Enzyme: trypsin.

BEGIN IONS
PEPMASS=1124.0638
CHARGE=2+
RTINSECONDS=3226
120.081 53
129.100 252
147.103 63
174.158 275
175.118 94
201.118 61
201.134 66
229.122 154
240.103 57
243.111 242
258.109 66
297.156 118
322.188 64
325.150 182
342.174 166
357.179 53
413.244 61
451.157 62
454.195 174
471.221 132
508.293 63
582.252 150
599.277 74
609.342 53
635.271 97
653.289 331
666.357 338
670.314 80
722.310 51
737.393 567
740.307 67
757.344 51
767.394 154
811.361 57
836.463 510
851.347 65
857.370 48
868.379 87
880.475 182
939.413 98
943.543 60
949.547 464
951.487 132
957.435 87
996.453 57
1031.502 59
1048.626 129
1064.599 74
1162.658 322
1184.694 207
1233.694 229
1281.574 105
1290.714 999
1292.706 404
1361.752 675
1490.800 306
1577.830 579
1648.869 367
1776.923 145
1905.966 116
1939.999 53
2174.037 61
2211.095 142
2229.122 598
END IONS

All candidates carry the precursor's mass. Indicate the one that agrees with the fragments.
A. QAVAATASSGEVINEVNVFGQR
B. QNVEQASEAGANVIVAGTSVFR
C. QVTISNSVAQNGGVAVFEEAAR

Answer: B
Series b and y, matched ions: 1 for A, 25 for B and 1 for C.

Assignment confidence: 90%
Fragment ions: 1290.714 is y13; 1361.752 is y14; 1577.830 is y16; 737.393 is y7; 836.463 is y8; 949.547 is y9; 1648.869 is y17; 666.357 is y6; 653.289 is b6-NH3; 1162.658 is y11; 1490.800 is y15; 243.111 is b2; 1233.694 is y12; 325.150 is b3-NH3; 454.195 is b4-NH3; 342.174 is b3; 582.252 is b5-NH3; 1776.923 is y18; 471.221 is b4; 1048.626 is y10; 1905.966 is y19; 1281.574 is b13-NH3; 939.413 is b9-H2O; 175.118 is y1; 957.435 is b9; 868.379 is b8-H2O; 670.314 is b6; 599.277 is b5; 258.109 is internal EQ; 322.188 is y2; 508.293 is y4; 120.081 is immonium F; 609.342 is y5; 357.179 is internal VEQ; 757.344 is b7